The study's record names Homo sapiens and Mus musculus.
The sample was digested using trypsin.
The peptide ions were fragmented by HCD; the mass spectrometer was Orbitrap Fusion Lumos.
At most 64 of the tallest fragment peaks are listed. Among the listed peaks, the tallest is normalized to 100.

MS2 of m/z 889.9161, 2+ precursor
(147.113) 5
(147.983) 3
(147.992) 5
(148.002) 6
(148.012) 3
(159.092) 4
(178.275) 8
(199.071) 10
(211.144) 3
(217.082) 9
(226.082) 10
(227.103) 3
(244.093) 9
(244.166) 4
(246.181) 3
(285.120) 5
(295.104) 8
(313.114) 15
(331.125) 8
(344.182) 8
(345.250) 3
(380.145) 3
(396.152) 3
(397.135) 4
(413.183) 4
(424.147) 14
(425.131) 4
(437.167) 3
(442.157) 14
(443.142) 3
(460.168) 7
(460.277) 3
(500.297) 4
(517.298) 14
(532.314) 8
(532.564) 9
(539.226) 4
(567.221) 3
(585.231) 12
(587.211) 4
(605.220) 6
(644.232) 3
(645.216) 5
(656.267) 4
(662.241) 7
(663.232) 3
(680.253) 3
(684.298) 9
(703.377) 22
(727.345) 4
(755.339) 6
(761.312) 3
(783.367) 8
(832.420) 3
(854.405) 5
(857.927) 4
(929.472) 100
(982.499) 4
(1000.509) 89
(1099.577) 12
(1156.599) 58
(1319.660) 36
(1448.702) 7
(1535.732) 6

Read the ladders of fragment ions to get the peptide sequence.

The neutral mass of the precursor (m/z 889.9161, 2+) is 1777.818 Da.

y ions, from the C-terminus, starting at water plus a proton (19.018):
y1 147.113: +128.095 = K
y2 246.181: +99.068 = V
y3 345.250: +99.069 = V
y4 460.277: +115.027 = D
y5 517.298: +57.021 = G
y6 703.377: +186.079 = W
y7 832.420: +129.043 = E
y8 929.472: +97.052 = P
y9 1000.509: +71.037 = A
y10 1099.577: +99.068 = V
y11 1156.599: +57.022 = G
y12 1319.660: +163.061 = Y
y13 1448.702: +129.042 = E
y14 1535.732: +87.030 = S
Taking the last y ion from MH+ leaves 243.09 = a gap (could be D + Q, or E + N, or G + W, in either order)

With a proton (1.007) as the starting point, the b ladder from the N-terminus reads:
b2 244.093: +243.086 = a gap (could be D + Q, or E + N, or G + W, in either order)
b3 331.125: +87.032 = S
b4 460.168: +129.043 = E
b6 680.253: +220.085 = a gap (could be G + Y, in either order)

Combined: (243.086 Da)SEYGVAPEWGDVVK. These steps give only the mass of each gap.

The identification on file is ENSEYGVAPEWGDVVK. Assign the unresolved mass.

EN accounts for the 243.086 gap (calc. 243.086).
Whole peptide: calculated 1777.816 Da, measured 1777.818.

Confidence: 0.99
Interpreted peaks: y1 +K 147.113, y2 +V 246.181, y3 +V 345.250, y4 +D 460.277, y5 +G 517.298, y6 +W 703.377, y7 +E 832.420, y8 +P 929.472, y9 +A 1000.509, y10 +V 1099.577, y11 +G 1156.599, y12 +Y 1319.660, y13 +E 1448.702, y14 +S 1535.732, b2 +EN 244.093, b3 +S 331.125, b4 +E 460.168, b6 +YG 680.253, y9-H2O 982.499, b2-H2O 226.082, b3-H2O 313.114, b4-H2O 442.157, b4-NH3 443.142, b5-H2O 605.220, b6-H2O 662.241, b6-NH3 663.232, b7-H2O 761.312, int(SE-H2O) 199.071, int(SE) 217.082, int(PE) 227.103, int(SEY) 380.145, int(PEW) 413.183, int(SEYG) 437.167, int(PEWGD) 585.231, int(PEWGDV) 684.298, W immonium 159.092